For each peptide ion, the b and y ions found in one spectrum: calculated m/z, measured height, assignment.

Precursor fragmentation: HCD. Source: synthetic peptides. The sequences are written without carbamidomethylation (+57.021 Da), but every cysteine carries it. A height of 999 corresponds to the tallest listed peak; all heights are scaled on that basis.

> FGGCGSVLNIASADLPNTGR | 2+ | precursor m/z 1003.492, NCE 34
175.1190 999 y1
262.1186 73 b3
333.1881 61 y3
422.1493 44 b4
544.2838 415 y5
657.3679 517 y6
772.3948 61 y7
843.4319 123 y8
929.9575 69 y19^2
930.4639 323 y9
1001.5010 512 y10
1114.5851 214 y11
1228.6281 306 y12
1341.7122 327 y13

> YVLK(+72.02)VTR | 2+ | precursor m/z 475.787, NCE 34
175.1190 350 y1
263.1390 46 b2
276.1666 53 y2
344.7213 55 y5^2
375.2350 299 y3
394.2554 33 y6^2
576.3392 120 b4
688.4352 999 y5
787.5036 262 y6

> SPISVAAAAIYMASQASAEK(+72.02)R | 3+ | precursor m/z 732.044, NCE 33
175.1190 254 y1
185.0921 101 b2
298.1761 93 b3
367.1956 93 y6^2
375.2350 339 y2
385.2082 121 b4
484.2766 41 b5
504.2776 213 y3
555.3137 106 b6
575.3148 303 y4
626.3508 107 b7
662.3468 908 y5
697.3879 228 b8
733.3839 999 y6
768.4250 625 b9
861.4424 364 y7
881.5091 622 b10
948.4745 779 y8
1019.5116 544 y9
1044.5724 259 b11
1150.5521 290 y10
1175.6129 19 b12
1313.6155 154 y11

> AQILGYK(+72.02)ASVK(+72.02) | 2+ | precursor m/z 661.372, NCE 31
200.1030 27 b2
313.1870 999 b3
420.2291 26 y6^2
426.2711 130 b4
459.2582 18 b8^2
476.2715 126 y4
483.2926 241 b5
646.3559 57 b6
839.4509 99 y6
896.4724 842 y7
1009.5565 343 y8